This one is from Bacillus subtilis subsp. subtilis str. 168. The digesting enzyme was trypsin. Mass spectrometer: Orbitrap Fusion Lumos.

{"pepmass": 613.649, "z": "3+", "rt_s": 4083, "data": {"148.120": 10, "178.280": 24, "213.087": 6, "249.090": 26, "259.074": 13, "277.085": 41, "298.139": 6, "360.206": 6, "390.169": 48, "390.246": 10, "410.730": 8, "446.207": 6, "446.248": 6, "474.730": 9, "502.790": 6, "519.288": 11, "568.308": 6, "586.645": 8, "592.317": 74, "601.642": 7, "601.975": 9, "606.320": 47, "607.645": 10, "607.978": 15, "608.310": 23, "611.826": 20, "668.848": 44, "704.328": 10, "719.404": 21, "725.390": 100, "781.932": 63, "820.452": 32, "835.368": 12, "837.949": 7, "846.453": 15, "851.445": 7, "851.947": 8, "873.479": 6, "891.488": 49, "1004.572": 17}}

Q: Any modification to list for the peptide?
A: Yes. The peptide carries the following: oxidation on M1.

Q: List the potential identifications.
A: M[+15.9949]EILNSMLATLSESRK 99%

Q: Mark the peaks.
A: b2-CH4SO 213.087; a2 249.090; b2-H2O 259.074; b2 277.085; y6²⁺ 360.206; b3 390.169; y3 390.246; y7²⁺ 410.730; int(LNSM) 446.207; y8²⁺ 446.248; y9²⁺ 502.790; y4 519.288; y10²⁺ 568.308; prec-CH4SO³⁺ 592.317; y5 606.320; prec-H2O³⁺ 607.645; prec-NH3³⁺ 607.978; prec-NH3³⁺ M+1 608.310; y11²⁺ 611.826; y12²⁺ 668.848; b6 704.328; y6 719.404; y13²⁺ 725.390; y14²⁺ 781.932; y7 820.452; b7 835.368; y15²⁺ 846.453; y8-H2O 873.479; y8 891.488; y9 1004.572

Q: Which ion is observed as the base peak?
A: m/z 725.390 is y13²⁺: the last 13 residues (LNSMLATLSESRK), charge 2+.

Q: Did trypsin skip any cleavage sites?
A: Yes, 1: after R15.

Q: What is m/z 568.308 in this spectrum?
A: m/z 568.308 is assigned as y10²⁺, that is, the last 10 residues (MLATLSESRK), charge 2+.

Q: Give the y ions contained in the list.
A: y3, y4, y5, y6, y7, y8, y9, y10, y11, y12, y13, y14 and y15.